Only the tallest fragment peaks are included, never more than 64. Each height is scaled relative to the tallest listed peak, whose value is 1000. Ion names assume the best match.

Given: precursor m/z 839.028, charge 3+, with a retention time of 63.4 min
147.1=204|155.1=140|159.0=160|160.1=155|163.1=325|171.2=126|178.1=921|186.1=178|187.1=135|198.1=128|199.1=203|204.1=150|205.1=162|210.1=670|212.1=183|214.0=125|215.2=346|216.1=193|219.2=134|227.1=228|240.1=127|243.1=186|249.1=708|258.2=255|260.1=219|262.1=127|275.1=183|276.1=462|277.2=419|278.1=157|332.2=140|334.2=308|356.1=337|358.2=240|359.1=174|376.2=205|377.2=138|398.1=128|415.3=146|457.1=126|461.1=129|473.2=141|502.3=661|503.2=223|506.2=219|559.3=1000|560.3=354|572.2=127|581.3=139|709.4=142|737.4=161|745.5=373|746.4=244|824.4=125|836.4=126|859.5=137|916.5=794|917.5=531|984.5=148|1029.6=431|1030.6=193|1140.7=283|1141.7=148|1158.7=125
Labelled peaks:
* 147.1 = y1 +K
* 276.1 = y2 +E
* 502.3 = y4 +PE
* 559.3 = y5 +G
* 745.5 = y6 +W
* 859.5 = y7 +N
* 916.5 = y8 +G
* 1029.6 = y9 +L
* 334.2 = b3 +FEG
* 737.4 = b7
* 836.4 = b8 +V
* 258.2 = y2-H2O
* 249.1 = a2
* 709.4 = a7
* 159.0 = Imm-W
* 503.2 = y4 iso1
* 560.3 = y5 iso1
* 917.5 = y8 iso1
* 1030.6 = y9 iso1
Peptide matches:
- FEGSGC(+57.02)VVC(+57.02)NTM(+15.99)QLGNWGPEEK - 0.99
Modifications: carbamidomethylation on C6, carbamidomethylation on C9 and oxidation on M12
Calculated mass: 2514.0614 Da
Matched intensity: 43%
Cleavages seen: 11 of 21
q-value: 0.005
Neutral mass: 2514.062 Da

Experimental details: Proteins were cut into peptides with trypsin. Fragmented using HCD. Fragment masses are of low resolution, good to about 0.5 m/z.